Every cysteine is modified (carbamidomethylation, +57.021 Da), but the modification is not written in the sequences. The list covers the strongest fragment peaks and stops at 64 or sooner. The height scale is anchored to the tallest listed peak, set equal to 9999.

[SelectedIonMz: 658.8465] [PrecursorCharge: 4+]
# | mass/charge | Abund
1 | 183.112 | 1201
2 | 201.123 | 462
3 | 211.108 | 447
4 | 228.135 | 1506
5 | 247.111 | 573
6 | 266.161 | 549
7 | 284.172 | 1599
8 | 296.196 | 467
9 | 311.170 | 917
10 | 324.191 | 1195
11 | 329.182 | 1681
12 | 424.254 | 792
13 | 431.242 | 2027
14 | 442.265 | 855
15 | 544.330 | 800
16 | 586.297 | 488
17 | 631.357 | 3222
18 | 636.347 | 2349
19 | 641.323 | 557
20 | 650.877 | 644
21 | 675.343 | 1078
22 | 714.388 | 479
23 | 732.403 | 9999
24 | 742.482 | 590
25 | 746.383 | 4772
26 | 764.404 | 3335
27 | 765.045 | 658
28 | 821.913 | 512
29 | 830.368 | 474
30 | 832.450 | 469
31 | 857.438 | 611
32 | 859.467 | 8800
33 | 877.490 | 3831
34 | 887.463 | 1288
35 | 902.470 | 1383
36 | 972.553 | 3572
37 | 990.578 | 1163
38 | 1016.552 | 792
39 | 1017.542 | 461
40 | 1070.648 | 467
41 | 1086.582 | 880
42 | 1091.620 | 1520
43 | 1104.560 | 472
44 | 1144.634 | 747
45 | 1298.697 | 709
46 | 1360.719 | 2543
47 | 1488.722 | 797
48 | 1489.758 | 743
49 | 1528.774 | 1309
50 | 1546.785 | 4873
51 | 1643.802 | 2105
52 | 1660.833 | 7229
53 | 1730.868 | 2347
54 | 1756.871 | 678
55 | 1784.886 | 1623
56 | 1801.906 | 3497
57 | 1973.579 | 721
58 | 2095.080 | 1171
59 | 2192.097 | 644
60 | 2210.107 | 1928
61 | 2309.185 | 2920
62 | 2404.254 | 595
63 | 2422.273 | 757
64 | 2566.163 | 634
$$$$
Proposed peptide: [Gln->pyro-Glu]-QVIVDHALINGESEKNAVTSIFHK
Confidence: confident
Alternative assignments: -
Molecular formula: C117H186N32O37
Error: -3.3 ppm
Backbone bonds with an ion: 20 of 23
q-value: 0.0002
Observed mass: 2631.357 Da
Residues the ladder does not order: Q1-V2, S13-E14, H23-K24
Ions assigned: 183.112 is a2, 201.123 is int(VT), 211.108 is b2, 228.135 is int(IN), 266.161 is y2-H2O, 284.172 is y2, 296.196 is a3, 324.191 is b3, 431.242 is y3, 544.330 is y4, 631.357 is y5, 675.343 is b6, 714.388 is y6-H2O, 732.403 is y6, 746.383 is b7, 821.913 is y15-H2O++, 859.467 is b8, 887.463 is y16++, 972.553 is b9, 1016.552 is y9, 1086.582 is b10, 1144.634 is y10, 1360.719 is y12, 1488.722 is b14, 1489.758 is y13, 1528.774 is y14-H2O, 1546.785 is y14, 1643.802 is y15-NH3, 1660.833 is y15, 1730.868 is b16, 1756.871 is y16-NH3, 1784.886 is b17-NH3, 1801.906 is b17, 2095.080 is y19, 2192.097 is y20-H2O, 2210.107 is y20, 2309.185 is y21, 2404.254 is y22-H2O, 2422.273 is y22

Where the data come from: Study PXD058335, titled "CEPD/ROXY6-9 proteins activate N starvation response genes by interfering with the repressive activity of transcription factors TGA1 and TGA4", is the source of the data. Species sampled: Arabidopsis thaliana. Conditions of this sample: strain: Col-0; material: root; treatment: biotin 150 µM, 1 h; extract: streptavidin pull-down of biotinylated proteins. Digested with trypsin. Acquisition was done on Q Exactive HF. Charge deconvolution was applied to those fragments whose charge was readable.